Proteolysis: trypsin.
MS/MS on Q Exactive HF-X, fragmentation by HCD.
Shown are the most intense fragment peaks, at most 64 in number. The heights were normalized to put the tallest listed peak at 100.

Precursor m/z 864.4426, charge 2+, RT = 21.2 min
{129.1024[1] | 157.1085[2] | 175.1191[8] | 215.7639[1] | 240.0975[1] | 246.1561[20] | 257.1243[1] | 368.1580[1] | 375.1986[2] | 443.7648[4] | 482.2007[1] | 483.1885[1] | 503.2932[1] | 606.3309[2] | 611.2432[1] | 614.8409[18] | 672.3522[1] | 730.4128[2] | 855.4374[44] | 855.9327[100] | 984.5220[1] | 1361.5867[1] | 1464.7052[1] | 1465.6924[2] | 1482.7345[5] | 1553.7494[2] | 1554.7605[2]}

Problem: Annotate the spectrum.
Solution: [(157.1085, "y1-H2O"), (175.1191, "y1"), (240.0975, "b2-NH3"), (246.1561, "y2"), (257.1243, "b2"), (368.1580, "b3-NH3"), (375.1986, "y3"), (443.7648, "y7 2+"), (482.2007, "b4-H2O"), (483.1885, "b4-NH3"), (503.2932, "y4"), (606.3309, "y10-NH3 2+"), (611.2432, "b5-NH3"), (614.8409, "y10 2+"), (672.3522, "y11 2+"), (855.4374, "precursor-H2O 2+"), (855.9327, "precursor-NH3 2+"), (984.5220, "y8-NH3"), (1464.7052, "b12-H2O"), (1465.6924, "b12-NH3"), (1482.7345, "b12")]

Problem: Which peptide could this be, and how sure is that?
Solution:
1) QQQDQVDRNIKEAR - near certain

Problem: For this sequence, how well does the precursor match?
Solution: Error in ppm: -0.2 (calculated m/z 864.4428).

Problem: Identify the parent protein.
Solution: Non-POU domain-containing octamer-binding protein (Nono, Q99K48), residues 282 to 295.

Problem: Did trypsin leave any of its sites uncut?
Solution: 2, on the C-terminal side of R8 and K11.